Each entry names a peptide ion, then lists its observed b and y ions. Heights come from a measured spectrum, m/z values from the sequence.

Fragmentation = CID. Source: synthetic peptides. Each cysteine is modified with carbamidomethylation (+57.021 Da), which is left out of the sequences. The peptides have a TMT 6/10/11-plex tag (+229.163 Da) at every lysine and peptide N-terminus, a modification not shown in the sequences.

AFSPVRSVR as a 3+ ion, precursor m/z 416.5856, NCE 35
175.119 : 32 (y1) | 259.164 : 5 (y4(2+)) | 274.187 : 6 (y2) | 301.207 : 14 (b1) | 308.698 : 3 (y5(2+)) | 357.224 : 13 (y6(2+))
361.219 : 40 (y3) | 400.741 : 10 (y7(2+)) | 444.269 : 32 (b6(2+)) | 448.276 : 39 (b2) | 474.275 : 46 (y8(2+)) | 487.785 : 51 (b7(2+))
517.320 : 34 (y4) | 535.308 : 100 (b3) | 537.319 : 82 (b8(2+)) | 616.389 : 5 (y5) | 713.442 : 2 (y6) | 731.429 : 8 (b5)
887.530 : 1 (b6)

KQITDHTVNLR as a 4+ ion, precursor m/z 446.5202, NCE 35
358.247 : 4 (b2(2+)) | 370.214 : 8 (y6(2+)) | 394.573 : 36 (b6(3+)) | 402.246 : 32 (y3) | 427.728 : 4 (y7(2+)) | 428.255 : 28 (b7(3+))
465.313 : 4 (b4(2+)) | 501.314 : 28 (y4) | 522.826 : 100 (b5(2+)) | 536.987 : 28 (b10(3+)) | 591.356 : 20 (b6(2+)) | 602.362 : 24 (y5)

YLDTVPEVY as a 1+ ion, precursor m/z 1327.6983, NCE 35
393.234 : 4 (b1) | 506.318 : 8 (b2) | 507.245 : 2 (y4) | 621.345 : 64 (b3) | 722.392 : 55 (b4) | 821.461 : 100 (b5)
918.513 : 3 (b6) | 1047.556 : 27 (b7) | 1146.624 : 62 (b8)

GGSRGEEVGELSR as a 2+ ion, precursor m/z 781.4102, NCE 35
262.151 : 2 (y2) | 344.213 : 4 (b2) | 375.235 : 33 (y3) | 387.209 : 4 (b6(2+)) | 431.245 : 6 (b3) | 451.730 : 6 (b7(2+))
504.278 : 8 (y4) | 529.775 : 2 (b9(2+)) | 561.299 : 12 (y5) | 587.346 : 20 (b4) | 594.296 : 27 (b10(2+)) | 609.807 : 4 (y11(2+))
638.318 : 8 (y12(2+)) | 644.368 : 12 (b5) | 650.838 : 10 (b11(2+)) | 660.367 : 73 (y6) | 694.354 : 31 (b12(2+)) | 773.410 : 100 (b6)
789.410 : 20 (y7) | 902.453 : 51 (b7) | 918.453 : 4 (y8) | 975.474 : 39 (y9) | 1001.521 : 8 (b8) | 1058.543 : 10 (b9)
1187.585 : 49 (b10) | 1300.669 : 6 (b11) | 1387.702 : 29 (b12)